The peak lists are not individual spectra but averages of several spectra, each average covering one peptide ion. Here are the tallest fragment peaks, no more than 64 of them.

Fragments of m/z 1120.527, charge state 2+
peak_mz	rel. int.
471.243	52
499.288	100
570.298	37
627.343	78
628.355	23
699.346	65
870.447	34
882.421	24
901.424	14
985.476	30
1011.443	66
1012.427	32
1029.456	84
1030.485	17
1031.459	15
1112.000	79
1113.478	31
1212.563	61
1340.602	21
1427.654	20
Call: EVIEVENSEPEDGWQPVQR - high
Chemical formula: C96H146N26O36 | Calculated mass: 2239.0393 Da | Intensity explained: 84% | Cleavages seen: 10 of 18 | Order not fixed by the main ion series: E1-E4, P10-E11, G13-W14, P16-R19
Annotation: b4 at 471.243 | y4 at 499.288 | b5 at 570.298 | y5 at 627.343 | y5 M+1 at 628.355 | b6 at 699.346 | y7 at 870.447 | b8-H2O at 882.421 | y8 at 985.476 | b9-H2O at 1011.443 | b9-NH3 at 1012.427 | b9 at 1029.456 | precursor-NH3^2 at 1112.000 | y11 at 1340.602 | y12 at 1427.654

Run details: The analysed material came from Zea mays. Ions fragmented via CID.